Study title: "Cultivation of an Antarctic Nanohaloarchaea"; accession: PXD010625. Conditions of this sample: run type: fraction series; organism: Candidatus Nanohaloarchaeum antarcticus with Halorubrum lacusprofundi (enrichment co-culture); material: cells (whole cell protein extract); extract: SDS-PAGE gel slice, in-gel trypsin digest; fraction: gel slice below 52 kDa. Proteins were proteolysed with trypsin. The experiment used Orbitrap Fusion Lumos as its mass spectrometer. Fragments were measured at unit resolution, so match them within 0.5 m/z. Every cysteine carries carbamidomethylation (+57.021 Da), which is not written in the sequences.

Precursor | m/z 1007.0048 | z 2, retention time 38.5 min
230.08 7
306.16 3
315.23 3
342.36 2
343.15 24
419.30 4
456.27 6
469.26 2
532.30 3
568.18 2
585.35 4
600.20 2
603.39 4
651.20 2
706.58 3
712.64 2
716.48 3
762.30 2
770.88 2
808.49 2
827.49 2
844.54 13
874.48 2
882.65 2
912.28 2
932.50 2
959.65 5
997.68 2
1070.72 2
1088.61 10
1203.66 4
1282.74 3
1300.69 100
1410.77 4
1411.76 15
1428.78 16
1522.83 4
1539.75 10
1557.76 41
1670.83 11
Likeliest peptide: NDLIEQPDEDQLALLMR
Confidence in the match: 99%
Other candidates: none found
Chemical formula: C85H141N23O31S
Precursor mass error: +3.3 ppm
Intensity explained: 87%
Bond coverage: 14 of 16
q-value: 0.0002
Precursor neutral mass: 2011.995 Da
Identified fragments: 230.08 = b(2), 306.16 = y(2), 315.23 = a(3), 343.15 = b(3), 419.30 = y(3), 456.27 = b(4), 532.30 = y(4), 603.39 = y(5), 651.20 = y(11)^2, 716.48 = y(6), 827.49 = y(7)-NH3, 844.54 = y(7), 959.65 = y(8), 1088.61 = y(9), 1203.66 = y(10), 1282.74 = y(11)-H2O, 1300.69 = y(11), 1411.76 = y(12)-NH3, 1428.78 = y(12), 1539.75 = y(13)-H2O, 1557.76 = y(13), 1670.83 = y(14)